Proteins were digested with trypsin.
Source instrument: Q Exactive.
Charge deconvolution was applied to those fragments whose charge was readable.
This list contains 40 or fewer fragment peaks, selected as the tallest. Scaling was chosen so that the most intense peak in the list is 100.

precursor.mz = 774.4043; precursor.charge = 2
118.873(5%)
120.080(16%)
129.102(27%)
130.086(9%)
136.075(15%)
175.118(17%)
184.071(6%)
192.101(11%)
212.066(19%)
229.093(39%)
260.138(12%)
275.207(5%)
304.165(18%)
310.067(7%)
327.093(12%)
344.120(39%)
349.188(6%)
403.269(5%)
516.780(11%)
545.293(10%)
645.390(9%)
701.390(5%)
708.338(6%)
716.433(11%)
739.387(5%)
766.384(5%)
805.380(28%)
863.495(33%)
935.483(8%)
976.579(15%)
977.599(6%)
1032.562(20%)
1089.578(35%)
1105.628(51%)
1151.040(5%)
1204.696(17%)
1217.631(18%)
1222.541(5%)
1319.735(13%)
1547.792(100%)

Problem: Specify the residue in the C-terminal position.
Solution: Lysine (K)

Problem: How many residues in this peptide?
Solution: Length: 13 residues.

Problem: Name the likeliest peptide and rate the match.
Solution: NNDVELFAELQKK (99%)

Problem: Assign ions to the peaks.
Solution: Imm-F = 120.080; y1-H2O = 129.102; y1-NH3 = 130.086; b2-NH3 = 212.066; b2 = 229.093; y2 = 275.207; b3-NH3 = 327.093; b3 = 344.120; y3 = 403.269; y5 = 645.390; y6 = 716.433; y7 = 863.495; y8 = 976.579; y9 = 1105.628; y10 = 1204.696; y11 = 1319.735

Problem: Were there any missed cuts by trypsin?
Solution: 1, namely after K12.